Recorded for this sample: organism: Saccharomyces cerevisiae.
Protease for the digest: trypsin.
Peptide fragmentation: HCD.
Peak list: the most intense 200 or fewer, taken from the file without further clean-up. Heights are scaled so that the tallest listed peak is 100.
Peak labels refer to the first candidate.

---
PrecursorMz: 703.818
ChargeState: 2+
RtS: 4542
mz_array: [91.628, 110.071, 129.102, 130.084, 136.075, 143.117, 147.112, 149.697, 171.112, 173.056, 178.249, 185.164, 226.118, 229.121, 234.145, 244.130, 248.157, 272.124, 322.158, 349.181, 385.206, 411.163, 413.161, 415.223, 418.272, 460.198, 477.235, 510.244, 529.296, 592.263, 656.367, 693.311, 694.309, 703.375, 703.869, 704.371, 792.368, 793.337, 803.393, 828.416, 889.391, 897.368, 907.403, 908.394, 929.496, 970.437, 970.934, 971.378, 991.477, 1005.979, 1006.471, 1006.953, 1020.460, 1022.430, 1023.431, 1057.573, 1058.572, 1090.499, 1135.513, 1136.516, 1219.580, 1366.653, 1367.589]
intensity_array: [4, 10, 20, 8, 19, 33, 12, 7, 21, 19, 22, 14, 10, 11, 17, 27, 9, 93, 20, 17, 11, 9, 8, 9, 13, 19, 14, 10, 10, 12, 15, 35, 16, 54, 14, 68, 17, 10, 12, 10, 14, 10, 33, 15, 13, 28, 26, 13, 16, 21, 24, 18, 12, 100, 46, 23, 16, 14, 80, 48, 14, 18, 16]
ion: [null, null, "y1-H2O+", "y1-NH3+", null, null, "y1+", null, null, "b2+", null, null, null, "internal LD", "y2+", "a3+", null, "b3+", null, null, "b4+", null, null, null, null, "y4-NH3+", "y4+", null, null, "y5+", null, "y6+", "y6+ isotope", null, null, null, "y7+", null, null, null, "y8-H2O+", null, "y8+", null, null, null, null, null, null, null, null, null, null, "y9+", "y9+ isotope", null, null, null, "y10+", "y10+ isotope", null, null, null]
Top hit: DGVLDS(+27.99)VTDQDSK (prob. 90%)
PTMs: formylation on S6 | Formula: C56H91N15O27 | Calculated mass: 1405.6209 Da | Share of listed intensity explained: 47% | Measured neutral mass: 1405.621 Da